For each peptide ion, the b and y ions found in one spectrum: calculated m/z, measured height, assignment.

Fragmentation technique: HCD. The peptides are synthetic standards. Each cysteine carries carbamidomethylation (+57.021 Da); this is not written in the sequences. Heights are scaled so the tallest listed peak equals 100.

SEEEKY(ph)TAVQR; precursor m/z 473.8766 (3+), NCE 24
602.274[100] = y9(2+),
217.082[48] = b2,
402.246[41] = y3,
473.283[32] = y4,
473.231[25] = y7(2+),
537.753[22] = y8(2+),
303.178[21] = y2,
666.795[18] = y10(2+),
201.627[7] = y3(2+),
574.331[7] = y5,
1018.377[7] = b8,
175.119[6] = y1,
346.124[5] = b3,
423.650[5] = b6(2+),
509.692[5] = b8(2+),
817.360[4] = y6,
846.292[4] = b6,
947.339[4] = b7,
237.145[2] = y4(2+),
475.167[2] = b4,
287.669[1] = y5(2+),
945.455[1] = y7

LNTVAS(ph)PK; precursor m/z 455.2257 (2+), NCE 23
682.317[100] = y6,
228.134[58] = b2,
482.201[36] = y4,
796.360[35] = y7,
581.269[28] = y5,
329.182[16] = b3,
244.166[11] = y2,
411.164[9] = y3,
147.113[3] = y1,
398.684[3] = y7(2+),
428.250[3] = b4,
341.662[2] = y6(2+),
291.138[1] = y5(2+)

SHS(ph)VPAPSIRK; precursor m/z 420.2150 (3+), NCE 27
600.383[100] = y5,
300.695[66] = y5(2+),
491.165[40] = b4,
503.330[34] = y4,
659.255[14] = b6,
225.098[13] = b2,
294.613[11] = b5(2+),
384.740[9] = y7(2+),
416.298[7] = y3,
671.420[5] = y6,
147.113[3] = y1,
392.097[3] = b3,
588.218[3] = b5,
303.214[2] = y2,
768.473[2] = y7,
336.214[1] = y6(2+)

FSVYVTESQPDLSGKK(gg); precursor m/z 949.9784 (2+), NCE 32
858.468[100] = y7,
1303.649[60] = y11,
446.272[29] = y3,
533.304[29] = y4,
1073.559[27] = y9,
1402.717[21] = y12,
1202.601[20] = y10,
334.176[19] = b3,
646.388[19] = y5,
497.239[13] = b4,
261.156[12] = y1,
389.251[12] = y2,
235.108[10] = b2,
1565.781[9] = y13,
596.308[5] = b5,
986.527[4] = y8,
652.328[3] = y11(2+),
697.356[3] = b6,
761.415[3] = y6

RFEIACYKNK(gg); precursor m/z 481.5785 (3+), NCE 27
546.303[100] = b4,
617.341[87] = b5,
666.357[72] = y4,
433.219[64] = b3,
826.388[49] = y5,
503.294[43] = y3,
777.371[29] = b6,
261.156[24] = y1,
413.697[21] = y5(2+),
897.425[15] = y6,
309.174[10] = b5(2+),
940.435[9] = b7,
333.682[8] = y4(2+),
304.177[4] = b2,
449.216[4] = y6(2+),
591.790[3] = b9(2+),
252.150[2] = y3(2+),
273.655[2] = b4(2+),
389.189[2] = b6(2+),
1068.530[2] = b8,
217.113[1] = b3(2+)

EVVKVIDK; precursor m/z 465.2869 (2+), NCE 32
456.282[100] = b4,
262.140[49] = y2,
147.113[45] = y1,
229.118[39] = b2,
701.456[37] = y6,
375.224[36] = y3,
474.292[36] = y4,
602.387[30] = y5,
351.231[19] = y6(2+),
555.350[15] = b5,
400.766[10] = y7(2+),
301.697[9] = y5(2+),
328.187[7] = b3,
783.461[3] = b7,
668.434[2] = b6,
800.524[2] = y7